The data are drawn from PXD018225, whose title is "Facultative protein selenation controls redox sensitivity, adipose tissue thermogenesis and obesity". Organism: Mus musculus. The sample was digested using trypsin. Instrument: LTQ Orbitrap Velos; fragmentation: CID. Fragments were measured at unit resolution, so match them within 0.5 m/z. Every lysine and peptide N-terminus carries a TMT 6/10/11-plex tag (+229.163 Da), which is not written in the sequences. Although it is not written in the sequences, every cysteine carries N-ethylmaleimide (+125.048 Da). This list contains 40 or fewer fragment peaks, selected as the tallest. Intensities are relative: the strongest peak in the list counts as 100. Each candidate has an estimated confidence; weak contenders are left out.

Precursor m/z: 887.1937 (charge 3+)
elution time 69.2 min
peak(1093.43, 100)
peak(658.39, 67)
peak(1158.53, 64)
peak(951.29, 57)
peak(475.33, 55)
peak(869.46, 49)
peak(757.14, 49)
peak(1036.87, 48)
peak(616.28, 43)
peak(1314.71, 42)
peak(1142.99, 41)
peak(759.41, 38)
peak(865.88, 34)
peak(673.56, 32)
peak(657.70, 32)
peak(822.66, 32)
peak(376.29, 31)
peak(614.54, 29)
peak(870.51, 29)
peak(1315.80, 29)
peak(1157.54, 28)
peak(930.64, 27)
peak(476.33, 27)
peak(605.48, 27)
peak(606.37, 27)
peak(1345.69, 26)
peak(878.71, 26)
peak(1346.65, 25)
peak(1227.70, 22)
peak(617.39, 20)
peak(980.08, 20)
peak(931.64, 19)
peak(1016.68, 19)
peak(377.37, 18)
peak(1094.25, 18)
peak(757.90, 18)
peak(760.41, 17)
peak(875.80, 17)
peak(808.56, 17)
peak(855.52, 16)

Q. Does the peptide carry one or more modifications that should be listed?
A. No, there is none to report.

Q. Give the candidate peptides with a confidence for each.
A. KVLMPSLSPTMEQGNIVK (prob. 99%)

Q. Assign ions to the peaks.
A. b16^2 at 1093.43, b8^2 or a2 at 658.39, b13^2 at 951.29, y2 at 475.33, y6-H2O at 869.46, b10^2 at 757.14, b15^2 or y17^2 at 1036.87, b8 at 1314.71, b17^2 at 1142.99, y5 at 759.41, y14^2 at 865.88, y10^2 at 673.56, b11^2 at 822.66, y1 at 376.29, b7^2 at 614.54, b8 M+1 at 1315.80, b4 at 930.64, y10 at 1345.69, y10 M+1 at 1346.65, b7 at 1227.70, b4 M+1 at 931.64, y7 at 1016.68, y5 M+1 at 760.41